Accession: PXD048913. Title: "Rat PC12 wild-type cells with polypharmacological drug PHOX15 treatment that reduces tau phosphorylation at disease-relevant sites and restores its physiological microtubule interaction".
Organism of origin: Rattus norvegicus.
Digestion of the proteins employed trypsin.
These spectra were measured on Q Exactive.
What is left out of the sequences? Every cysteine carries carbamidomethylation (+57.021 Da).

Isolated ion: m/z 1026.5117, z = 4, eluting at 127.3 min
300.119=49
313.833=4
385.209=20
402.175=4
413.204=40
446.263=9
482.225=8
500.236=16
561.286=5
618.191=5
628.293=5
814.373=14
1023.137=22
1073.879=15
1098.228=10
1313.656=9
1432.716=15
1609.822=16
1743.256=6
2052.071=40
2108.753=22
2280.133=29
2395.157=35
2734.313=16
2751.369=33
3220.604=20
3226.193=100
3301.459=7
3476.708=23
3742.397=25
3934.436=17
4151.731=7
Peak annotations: 446.263 y4, 561.286 y5, 2280.133 y21, 2395.157 y22, 2751.369 y25, 1432.716 y26 2+, 1609.822 y30 2+, 300.119 b3, 413.204 b4, 500.236 b5, 628.293 b6, 814.373 b7, 482.225 b5-H2O, 2734.313 b25-H2O, 385.209 a4, 402.175 int. SQW
Sequence: [Acetyl]-AADISQWAGPLSLQEVDEPPQHALRVDYGGVTVDELGK
Est. probability: 0.90
Theoretical neutral mass: 4102.0284 Da | Precursor error: -2.6 ppm | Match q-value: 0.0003 | Protein: Phosphatidylethanolamine-binding protein 1 (Pebp1, P31044) | Organism: Rattus norvegicus | Order not fixed by the main ion series: A1-D3, G9-S12, Q14-V16, E18-V33, E35-K38